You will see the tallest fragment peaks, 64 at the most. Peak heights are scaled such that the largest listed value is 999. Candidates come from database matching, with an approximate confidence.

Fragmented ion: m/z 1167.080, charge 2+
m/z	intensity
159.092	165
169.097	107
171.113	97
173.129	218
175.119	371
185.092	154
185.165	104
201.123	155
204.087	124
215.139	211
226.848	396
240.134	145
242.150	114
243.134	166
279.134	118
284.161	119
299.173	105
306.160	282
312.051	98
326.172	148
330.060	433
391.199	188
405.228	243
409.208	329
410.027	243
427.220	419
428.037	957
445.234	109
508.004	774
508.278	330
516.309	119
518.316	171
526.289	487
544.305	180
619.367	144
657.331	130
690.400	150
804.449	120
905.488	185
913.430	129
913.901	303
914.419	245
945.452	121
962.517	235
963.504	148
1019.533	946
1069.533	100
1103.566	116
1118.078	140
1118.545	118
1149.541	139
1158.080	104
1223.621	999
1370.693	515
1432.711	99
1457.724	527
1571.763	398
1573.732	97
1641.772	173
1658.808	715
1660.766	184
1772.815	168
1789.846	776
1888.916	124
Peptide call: ELTTVMSNSFGFGGTNATLVMR (probable, 90%)
Elemental formula: C100H161N27O33S2
Intensity explained: 59%
Cleavages seen: 18 of 21
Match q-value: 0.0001
Source protein: 3-oxoacyl-[acyl-carrier-protein] synthase 1 (fabB, P0A953)
Organism: Escherichia coli
Observed mass: 2332.145 Da
Annotation:
  173.129 internal TV-CO
  175.119 y1
  201.123 internal TV
  215.139 a2
  243.134 b2
  306.160 y2
  326.172 b3-H2O
  405.228 y3
  427.220 b4-H2O
  445.234 b4
  516.309 a5
  518.316 y4
  526.289 b5-H2O
  544.305 b5
  619.367 y5
  657.331 b6-H2O
  690.400 y6
  804.449 y7
  905.488 y8
  945.452 b9-H2O
  962.517 y9
  1019.533 y10
  1149.541 b11-H2O
  1158.080 precursor-H2O²⁺
  1223.621 y12
  1370.693 y13
  1457.724 y14
  1571.763 y15
  1641.772 y16-NH3
  1658.808 y16
  1772.815 y17-NH3
  1789.846 y17
  1888.916 y18

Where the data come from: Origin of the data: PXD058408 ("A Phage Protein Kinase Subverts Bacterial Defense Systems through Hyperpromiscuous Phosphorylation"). The sample was obtained from Escherichia coli. The sample: material: cells. Proteolysis: trypsin. Fragmentation: HCD.